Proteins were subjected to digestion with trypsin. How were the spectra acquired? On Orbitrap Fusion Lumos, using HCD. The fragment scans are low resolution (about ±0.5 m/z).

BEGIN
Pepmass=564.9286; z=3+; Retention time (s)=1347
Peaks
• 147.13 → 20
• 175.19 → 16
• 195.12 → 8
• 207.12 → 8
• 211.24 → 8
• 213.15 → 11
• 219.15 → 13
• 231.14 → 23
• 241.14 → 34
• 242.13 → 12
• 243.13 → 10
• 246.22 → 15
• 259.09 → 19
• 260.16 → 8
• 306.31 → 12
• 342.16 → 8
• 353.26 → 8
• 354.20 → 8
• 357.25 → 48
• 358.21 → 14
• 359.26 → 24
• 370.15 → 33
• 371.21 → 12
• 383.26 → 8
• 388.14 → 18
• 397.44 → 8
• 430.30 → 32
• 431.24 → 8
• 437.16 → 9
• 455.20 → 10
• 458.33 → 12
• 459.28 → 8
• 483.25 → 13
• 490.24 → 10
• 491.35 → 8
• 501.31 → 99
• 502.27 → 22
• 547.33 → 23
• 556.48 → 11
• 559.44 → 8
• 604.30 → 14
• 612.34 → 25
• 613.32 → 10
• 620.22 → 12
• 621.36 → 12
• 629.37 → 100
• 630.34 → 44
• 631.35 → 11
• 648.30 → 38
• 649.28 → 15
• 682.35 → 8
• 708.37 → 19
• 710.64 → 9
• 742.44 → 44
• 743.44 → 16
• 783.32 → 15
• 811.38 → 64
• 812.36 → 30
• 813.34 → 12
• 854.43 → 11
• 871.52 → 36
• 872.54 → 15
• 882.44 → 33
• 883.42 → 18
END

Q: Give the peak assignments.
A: 147.13 is y1; 357.25 is y3; 458.33 is y4; 490.24 is b4; 547.33 is b5; 621.36 is y5; 648.30 is b6; 649.28 is b6 iso1; 708.37 is y6; 811.38 is y7 or b7; 882.44 is y8 or b8

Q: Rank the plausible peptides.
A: SRMDGTYACSYTPLK - very strong, 99%

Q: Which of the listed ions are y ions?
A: y1, y3, y4, y5 and y6.